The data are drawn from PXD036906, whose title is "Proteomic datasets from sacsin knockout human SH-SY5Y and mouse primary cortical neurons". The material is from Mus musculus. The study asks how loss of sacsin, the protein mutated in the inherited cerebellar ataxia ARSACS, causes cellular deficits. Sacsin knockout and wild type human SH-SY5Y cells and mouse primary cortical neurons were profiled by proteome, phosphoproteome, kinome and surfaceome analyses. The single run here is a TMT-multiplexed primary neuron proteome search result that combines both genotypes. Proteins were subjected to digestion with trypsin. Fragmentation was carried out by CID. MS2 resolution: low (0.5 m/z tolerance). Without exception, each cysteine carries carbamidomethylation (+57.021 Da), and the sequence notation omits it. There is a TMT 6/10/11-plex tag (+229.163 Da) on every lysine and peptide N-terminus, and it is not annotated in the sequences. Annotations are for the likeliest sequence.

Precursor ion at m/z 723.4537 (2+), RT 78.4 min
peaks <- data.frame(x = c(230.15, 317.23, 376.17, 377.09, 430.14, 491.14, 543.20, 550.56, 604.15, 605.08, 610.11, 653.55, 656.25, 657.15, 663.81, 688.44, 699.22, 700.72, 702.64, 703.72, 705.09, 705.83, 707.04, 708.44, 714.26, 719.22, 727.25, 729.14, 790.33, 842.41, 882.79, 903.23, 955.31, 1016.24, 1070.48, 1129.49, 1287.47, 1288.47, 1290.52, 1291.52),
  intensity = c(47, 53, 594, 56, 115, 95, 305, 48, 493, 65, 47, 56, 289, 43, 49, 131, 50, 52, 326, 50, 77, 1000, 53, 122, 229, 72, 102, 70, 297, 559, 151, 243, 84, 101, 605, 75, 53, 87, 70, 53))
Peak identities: 317.23 b1; 376.17 y1; 377.09 y1 isotope; 430.14 b2; 491.14 y2; 543.20 b3; 604.15 y3; 605.08 y3 isotope; 656.25 b4; 657.15 b4 isotope; 699.22 a5; 714.26 precursor-H2O++; 719.22 y4; 727.25 b5; 790.33 y5; 842.41 b6; 903.23 y6; 955.31 b7; 1016.24 y7; 1070.48 b8; 1129.49 y8
Candidates, best first:
1. SLLLADLDK, 99%
Monoisotopic mass: 1444.8907 Da | Precursor mass error: +1.5 ppm | Intensity explained: 64% | Bonds covered: 8 of 8 | Protein match: Adenomatous polyposis coli protein (Apc, Q61315) | Residues: 140-148 | Residues the ladder does not order: none